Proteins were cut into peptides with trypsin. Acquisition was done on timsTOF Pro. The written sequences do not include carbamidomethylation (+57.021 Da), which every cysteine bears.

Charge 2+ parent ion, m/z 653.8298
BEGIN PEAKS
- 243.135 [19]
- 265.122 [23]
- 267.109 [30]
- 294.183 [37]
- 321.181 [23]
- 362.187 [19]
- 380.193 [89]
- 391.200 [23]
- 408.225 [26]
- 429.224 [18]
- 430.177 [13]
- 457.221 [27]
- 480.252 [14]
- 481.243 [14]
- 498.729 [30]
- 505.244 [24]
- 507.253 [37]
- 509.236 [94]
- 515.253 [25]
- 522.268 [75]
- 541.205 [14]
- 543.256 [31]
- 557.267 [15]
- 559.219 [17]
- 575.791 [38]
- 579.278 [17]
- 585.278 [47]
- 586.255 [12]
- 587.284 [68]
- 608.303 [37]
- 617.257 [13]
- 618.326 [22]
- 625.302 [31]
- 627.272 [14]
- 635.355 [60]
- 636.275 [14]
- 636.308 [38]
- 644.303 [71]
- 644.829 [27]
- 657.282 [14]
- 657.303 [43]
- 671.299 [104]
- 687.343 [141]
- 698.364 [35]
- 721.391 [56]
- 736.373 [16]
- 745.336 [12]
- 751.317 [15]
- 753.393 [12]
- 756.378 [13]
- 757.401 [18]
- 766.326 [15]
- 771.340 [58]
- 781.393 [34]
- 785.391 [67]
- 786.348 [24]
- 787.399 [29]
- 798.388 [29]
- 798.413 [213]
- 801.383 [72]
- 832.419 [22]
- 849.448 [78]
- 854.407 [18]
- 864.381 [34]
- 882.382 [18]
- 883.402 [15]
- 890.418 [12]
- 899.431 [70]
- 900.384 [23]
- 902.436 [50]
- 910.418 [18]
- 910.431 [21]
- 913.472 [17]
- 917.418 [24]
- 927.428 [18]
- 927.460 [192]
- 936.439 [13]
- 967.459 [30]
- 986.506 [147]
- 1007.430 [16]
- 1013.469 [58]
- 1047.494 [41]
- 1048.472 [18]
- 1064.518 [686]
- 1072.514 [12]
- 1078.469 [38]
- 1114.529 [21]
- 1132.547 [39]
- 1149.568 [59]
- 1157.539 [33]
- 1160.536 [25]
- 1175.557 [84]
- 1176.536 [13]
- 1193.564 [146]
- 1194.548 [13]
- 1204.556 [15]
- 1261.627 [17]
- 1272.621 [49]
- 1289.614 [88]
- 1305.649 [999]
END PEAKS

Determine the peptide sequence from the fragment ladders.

The precursor, m/z 653.8298 with charge state 2+, has neutral mass 1305.645 Da.

y ladder, read from the C-terminal end, beginning with water plus a proton (19.018):
y2 294.183: +275.165 = a gap that fits F + K (order open)
y3 408.225: +114.042 = N
y4 522.268: +114.043 = N
y5 635.355: +113.087 = L/I
y6 798.413: +163.058 = Y
y7 927.460: +129.047 = E
y8 1064.518: +137.058 = H
y9 1193.564: +129.046 = E
Step from the final y ion to the whole peptide (MH+): 113.09 = L/I

In the b series, reading runs from the N-terminus and begins at a proton (1.007):
b2 243.135: +242.128 = a gap that fits E + L/I, or K + N (order open)
b3 380.193: +137.058 = H
b4 509.236: +129.043 = E
b6 785.391: +276.155 = a gap that fits L/I + Y (order open)
b7 899.431: +114.040 = N
b8 1013.469: +114.038 = N
b9 1160.536: +147.067 = F
Gap between the last b ion and the whole peptide (MH+, less water): 128.11 = K

Peptide match LEHEYINNFK; calc. mass 1305.635 Da. Caveat: nothing in these steps tells L from I.

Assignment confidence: very strong
Assigned peaks:
294.183 y2
408.225 y3
522.268 y4
635.355 y5
798.413 y6
927.460 y7
1064.518 y8
1193.564 y9
243.135 b2
380.193 b3
509.236 b4
785.391 b6
899.431 b7
1013.469 b8
1160.536 b9
391.200 y3-17
505.244 y4-17
618.326 y5-17
781.393 y6-17
910.431 y7-17
1047.494 y8-17
1175.557 y9-18
1176.536 y9-17
362.187 b3-18
498.729 b8-17^2
481.243 a4
1132.547 a9
644.829 prec-18^2
430.177 internal HEY
543.256 internal HEYI
559.219 internal EHEY
Another precursor seems to contribute: GVYHQLTWSSK [z=2] - b4 457.221, b5 585.278, y5 608.303, b6 698.364, y6 721.391, y7 849.448, y8 986.506, y9 1149.568